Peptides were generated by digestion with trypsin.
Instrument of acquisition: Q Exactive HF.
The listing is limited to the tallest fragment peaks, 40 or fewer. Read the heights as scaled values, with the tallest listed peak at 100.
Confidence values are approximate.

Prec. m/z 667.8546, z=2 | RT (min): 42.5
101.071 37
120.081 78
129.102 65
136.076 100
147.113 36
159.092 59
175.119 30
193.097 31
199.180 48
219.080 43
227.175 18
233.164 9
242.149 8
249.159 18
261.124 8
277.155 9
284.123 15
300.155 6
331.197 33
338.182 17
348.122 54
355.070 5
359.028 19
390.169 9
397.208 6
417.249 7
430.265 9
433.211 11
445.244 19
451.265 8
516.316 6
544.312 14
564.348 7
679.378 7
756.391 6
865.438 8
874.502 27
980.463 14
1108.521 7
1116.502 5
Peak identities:
m/z 101.07: imm. Q
m/z 136.08: imm. Y
m/z 175.12: y1
m/z 199.18: a2
m/z 227.18: b2
m/z 451.27: y3
m/z 564.35: y4
m/z 679.38: y5
m/z 865.44: y7
m/z 980.46: y8
m/z 1108.52: y9
Candidates:
1. ILQDADDIYIR 99%
Molecular formula: C59H95N15O20; Theoretical neutral mass: 1333.6878 Da; Precursor error: +5.1 ppm; Bond coverage: 7 of 10; Neutral mass: 1333.695 Da; Stretches of unproven order: A5-D6, Y9-I10